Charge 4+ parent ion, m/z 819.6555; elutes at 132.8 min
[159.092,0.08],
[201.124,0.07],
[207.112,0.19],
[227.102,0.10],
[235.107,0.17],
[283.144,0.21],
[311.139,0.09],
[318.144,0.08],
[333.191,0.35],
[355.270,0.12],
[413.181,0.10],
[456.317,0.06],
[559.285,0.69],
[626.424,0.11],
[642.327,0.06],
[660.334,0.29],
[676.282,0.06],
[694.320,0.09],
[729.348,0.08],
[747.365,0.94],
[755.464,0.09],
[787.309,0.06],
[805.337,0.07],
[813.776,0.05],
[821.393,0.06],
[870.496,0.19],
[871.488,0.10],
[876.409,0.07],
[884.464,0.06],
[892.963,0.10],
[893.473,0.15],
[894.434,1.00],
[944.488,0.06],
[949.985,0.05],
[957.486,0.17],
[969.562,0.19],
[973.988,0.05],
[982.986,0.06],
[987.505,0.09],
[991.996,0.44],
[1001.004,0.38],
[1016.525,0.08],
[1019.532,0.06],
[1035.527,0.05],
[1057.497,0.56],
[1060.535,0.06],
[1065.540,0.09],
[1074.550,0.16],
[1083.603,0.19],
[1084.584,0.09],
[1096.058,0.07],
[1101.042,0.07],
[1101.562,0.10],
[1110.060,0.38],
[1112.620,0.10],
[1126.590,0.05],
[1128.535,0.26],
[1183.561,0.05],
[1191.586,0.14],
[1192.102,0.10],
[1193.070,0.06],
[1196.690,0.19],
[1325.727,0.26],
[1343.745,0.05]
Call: KLITGIEDVNIEKSEDESFAYFSTPEWK
Confidence: 99%
Theoretical neutral mass: 3274.5922 Da; Error: +0.2 ppm; Intensity explained: 78%; Backbone bonds with an ion: 19 of 27; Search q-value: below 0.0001; Taxon: Aquifex aeolicus; Neutral mass: 3274.593 Da; Residues whose order the peaks leave open: K1-I3, G5-I6, K13-D16, P25-E26, W27-K28
Annotated peaks: 333.191 (y2), 559.285 (y4), 660.334 (y5), 747.365 (y6), 894.434 (y7), 1057.497 (y8), 1128.535 (y9), 355.270 (b3), 456.317 (b4), 626.424 (b6), 755.464 (b7), 870.496 (b8), 969.562 (b9), 1083.603 (b10), 1196.690 (b11), 1325.727 (b12), 892.963 (b16++), 957.486 (b17++), 1001.004 (b18++), 1110.060 (b20++), 1191.586 (b21++), 642.327 (y5-H2O), 991.996 (b18-H2O++), 1065.540 (b19-H2O++), 1101.042 (b20-H2O++), 207.112 (internal SF-CO), 227.102 (internal PE), 235.107 (internal SF), 283.144 (internal YF-CO), 311.139 (internal YF), 413.181 (internal PEW), 159.092 (immonium W)

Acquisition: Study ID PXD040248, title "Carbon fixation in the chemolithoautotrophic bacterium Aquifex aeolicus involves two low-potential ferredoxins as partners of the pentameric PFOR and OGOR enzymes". Biological source: Aquifex aeolicus. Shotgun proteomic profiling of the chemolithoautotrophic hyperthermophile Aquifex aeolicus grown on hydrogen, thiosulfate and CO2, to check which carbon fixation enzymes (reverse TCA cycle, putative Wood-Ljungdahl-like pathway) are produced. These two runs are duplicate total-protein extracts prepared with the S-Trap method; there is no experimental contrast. Proteins were subjected to digestion with trypsin. Acquisition details: instrument Q Exactive, fragmentation HCD.